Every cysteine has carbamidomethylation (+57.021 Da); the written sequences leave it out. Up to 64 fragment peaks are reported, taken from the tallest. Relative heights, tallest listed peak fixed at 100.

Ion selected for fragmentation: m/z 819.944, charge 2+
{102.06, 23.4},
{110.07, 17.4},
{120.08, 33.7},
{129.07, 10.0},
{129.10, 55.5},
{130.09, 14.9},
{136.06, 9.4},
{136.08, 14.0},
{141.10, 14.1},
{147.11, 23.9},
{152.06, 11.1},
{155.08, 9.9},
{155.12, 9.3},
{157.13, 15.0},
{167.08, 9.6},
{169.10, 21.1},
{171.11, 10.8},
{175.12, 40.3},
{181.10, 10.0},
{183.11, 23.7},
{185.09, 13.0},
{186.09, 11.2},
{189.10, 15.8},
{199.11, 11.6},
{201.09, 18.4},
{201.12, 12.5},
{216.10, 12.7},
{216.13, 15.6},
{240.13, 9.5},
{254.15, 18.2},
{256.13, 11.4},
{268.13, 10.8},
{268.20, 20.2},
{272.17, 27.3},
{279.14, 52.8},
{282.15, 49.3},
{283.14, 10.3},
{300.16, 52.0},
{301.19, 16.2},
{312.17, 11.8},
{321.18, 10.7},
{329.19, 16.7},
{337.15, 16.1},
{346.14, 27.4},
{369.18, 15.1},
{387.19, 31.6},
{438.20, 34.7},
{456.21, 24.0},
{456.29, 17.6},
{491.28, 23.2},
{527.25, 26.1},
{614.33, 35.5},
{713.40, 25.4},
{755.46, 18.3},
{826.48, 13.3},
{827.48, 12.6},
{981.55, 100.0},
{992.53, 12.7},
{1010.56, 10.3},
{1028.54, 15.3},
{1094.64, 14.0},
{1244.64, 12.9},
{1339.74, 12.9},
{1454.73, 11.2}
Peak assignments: 981.55 y9, 300.16 b3, 282.15 b3-H2O, 175.12 y1, 387.19 b4, 527.25 b6-H2O, 456.21 b5-H2O, 102.06 E immonium, 491.28 y9(2+), 201.09 b2, 755.46 y7, 456.29 y4, 369.18 b4-H2O, 1094.64 y10, 1339.74 y13
Interpretation: (ac)-ASVSSALPEGNKPALR 99%
Modifications: acetylation on the N-terminus; Chemical formula: C70H119N21O24; Share of listed intensity explained: 35%; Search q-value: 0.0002; Organism: Neurospora crassa; Precursor neutral mass: 1637.873 Da

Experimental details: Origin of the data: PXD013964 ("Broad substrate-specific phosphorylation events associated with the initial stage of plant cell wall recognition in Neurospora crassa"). The sample material stems from Neurospora crassa. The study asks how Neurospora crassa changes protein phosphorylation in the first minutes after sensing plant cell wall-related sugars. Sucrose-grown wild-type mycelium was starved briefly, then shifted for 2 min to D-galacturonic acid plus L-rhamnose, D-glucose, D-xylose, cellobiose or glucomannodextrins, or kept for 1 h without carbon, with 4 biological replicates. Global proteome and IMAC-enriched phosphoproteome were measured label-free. Experimental condition: strain: FGSC 2489; genotype: wild type; medium: Vogel's salts, pre-grown on 2% sucrose; treatment: glucomannodextrins; dose: 2 mM; time: 2 minute; extract: IMAC phosphopeptide enrichment. Enzyme: trypsin. Instrument | Q Exactive.